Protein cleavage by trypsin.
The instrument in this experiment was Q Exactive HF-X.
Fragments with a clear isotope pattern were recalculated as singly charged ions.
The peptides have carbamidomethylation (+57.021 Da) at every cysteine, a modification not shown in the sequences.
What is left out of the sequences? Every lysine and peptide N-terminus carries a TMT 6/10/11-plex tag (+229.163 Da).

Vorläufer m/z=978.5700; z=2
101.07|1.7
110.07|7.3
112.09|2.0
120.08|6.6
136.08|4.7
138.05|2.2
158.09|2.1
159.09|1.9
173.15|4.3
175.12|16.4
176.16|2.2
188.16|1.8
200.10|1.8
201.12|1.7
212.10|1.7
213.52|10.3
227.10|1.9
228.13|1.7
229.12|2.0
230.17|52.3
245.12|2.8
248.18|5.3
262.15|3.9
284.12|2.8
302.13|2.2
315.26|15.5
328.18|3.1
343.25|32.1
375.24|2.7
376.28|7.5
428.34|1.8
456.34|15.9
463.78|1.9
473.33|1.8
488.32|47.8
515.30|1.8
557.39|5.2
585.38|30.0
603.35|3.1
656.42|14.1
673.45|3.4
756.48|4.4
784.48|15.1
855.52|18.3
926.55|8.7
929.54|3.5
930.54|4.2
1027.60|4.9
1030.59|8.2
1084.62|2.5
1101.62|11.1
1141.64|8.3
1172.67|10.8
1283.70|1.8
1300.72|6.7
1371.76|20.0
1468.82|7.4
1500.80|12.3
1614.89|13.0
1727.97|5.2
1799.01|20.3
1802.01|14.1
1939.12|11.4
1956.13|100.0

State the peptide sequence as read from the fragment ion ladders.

Precursor record: m/z 978.5700 | charge 2+ | neutral mass 1955.125 Da.

Reading from the C-terminal end, the y series starts at water plus a proton (19.018):
y1 175.12: +156.10 = R
y2 262.15: +87.03 = S
y3 375.24: +113.09 = L/I
y4 488.32: +113.08 = L/I
y5 603.35: +115.03 = D
y? 929.54: +326.19 = an unread stretch
y? 1030.59: +101.05 = T
y? 1101.62: +71.03 = A
y? 1172.67: +71.05 = A
y? 1300.72: +128.05 = Q
y? 1371.76: +71.04 = A
y? 1500.80: +129.04 = E
The last y ion falls 455.33 short of MH+, which corresponds to maybe L/I + L/I, after taking off the terminal +229.16

Reading the b ions from the N-terminus, with a proton (1.007) as the start:
b1 343.25: +342.24 = L/I with the terminal +229.16
b2 456.34: +113.09 = L/I
b3 585.38: +129.04 = E
b4 656.42: +71.04 = A
b5 784.48: +128.06 = Q
b6 855.52: +71.04 = A
b7 926.55: +71.03 = A
b8 1027.60: +101.05 = T
b9 1084.62: +57.02 = G
b10 1141.64: +57.02 = G
b? 1468.82: +327.18 = an unread stretch

Across the two ladders, b 1141.64 to the complement of y 603.35: 212.15 = a gap, perhaps L/I + V

Sequence with mass gaps: LLEAQAATGG{212.15}DLLSR. L is written for L/I.

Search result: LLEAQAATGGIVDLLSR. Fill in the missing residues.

The gap of 212.15 is IV, calculated 212.152.
Its calculated mass is 1955.125 Da, and the precursor gives 1955.125.

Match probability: 99%
Fragment matches: 1956.13 = precursor, 230.17 = tag ion, 488.32 = y4, 343.25 = b1, 585.38 = b3, 1371.76 = y14, 855.52 = b6, 175.12 = y1, 456.34 = b2, 315.26 = a1, 784.48 = b5, 656.42 = b4, 1500.80 = y15, 1101.62 = y11, 1172.67 = y12, 926.55 = b7, 1141.64 = b10, 1030.59 = y10, 1468.82 = b13, 1300.72 = y13, 557.39 = a3, 1027.60 = b8, 756.48 = a5, 262.15 = y2, 929.54 = y9, 603.35 = y5, 245.12 = y2-NH3, 375.24 = y3, 1084.62 = b9, 158.09 = y1-NH3, 112.09 = immonium R-NH3, 229.12 = internal-DL, 200.10 = internal-AQ, 428.34 = a2, 1283.70 = y13-NH3, 201.12 = internal-LS, 101.07 = immonium Q, 228.13 = internal-GGI